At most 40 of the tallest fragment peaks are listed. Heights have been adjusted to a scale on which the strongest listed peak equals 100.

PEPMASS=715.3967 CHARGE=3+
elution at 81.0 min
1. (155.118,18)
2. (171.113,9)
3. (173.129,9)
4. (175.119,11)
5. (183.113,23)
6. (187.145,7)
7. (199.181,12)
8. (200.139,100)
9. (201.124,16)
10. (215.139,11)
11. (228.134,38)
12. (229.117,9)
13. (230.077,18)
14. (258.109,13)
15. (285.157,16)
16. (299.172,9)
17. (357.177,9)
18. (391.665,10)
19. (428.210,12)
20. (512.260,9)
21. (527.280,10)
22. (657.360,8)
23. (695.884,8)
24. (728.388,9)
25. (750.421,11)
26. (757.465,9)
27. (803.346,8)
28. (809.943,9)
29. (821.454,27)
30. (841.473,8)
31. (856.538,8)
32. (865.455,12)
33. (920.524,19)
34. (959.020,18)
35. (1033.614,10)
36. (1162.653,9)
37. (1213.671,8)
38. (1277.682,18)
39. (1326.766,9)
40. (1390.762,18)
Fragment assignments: y6 750.42 | y7 821.45 | y8 920.52 | y9 1033.61 | y10 1162.65 | y11 1277.68 | y12 1390.76 | y12++ 695.88 | y14++ 809.94 | y17++ 959.02 | b2 228.13 | b3 285.16 | y12-CH4SO 1326.77 | y15-NH3++ 865.46 | a2 200.14 | internal IG 171.11 | internal TL-CO 187.15 | internal EV-CO 201.12 | internal TL 215.14 | internal EV 229.12 | internal QE 258.11 | internal GLQ 299.17 | internal QEV 357.18
Hits:
#1 NIGLQEVLDELVANTLM[Oxidation]KK [high]
PTMs: oxidation on M17
Formula: C93H162N24O31S
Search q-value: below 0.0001
Precursor neutral mass: 2143.168 Da
Stretches of unproven order: N1-I2, L4-Q5, E6-V7, N14-K19

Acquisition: Organism of origin: Maribacter sp. MAR_2009_72. Conditions of this sample: strain: MAR_2009_72 (DSM 29384); material: cells; medium: HaHa_100V with 0.3 g/L casamino acids; treatment: galactose; dose: 2 g/L; time: harvest at OD600 0.25. Digest: trypsin. Instrument and fragmentation method: Q Exactive HF, HCD.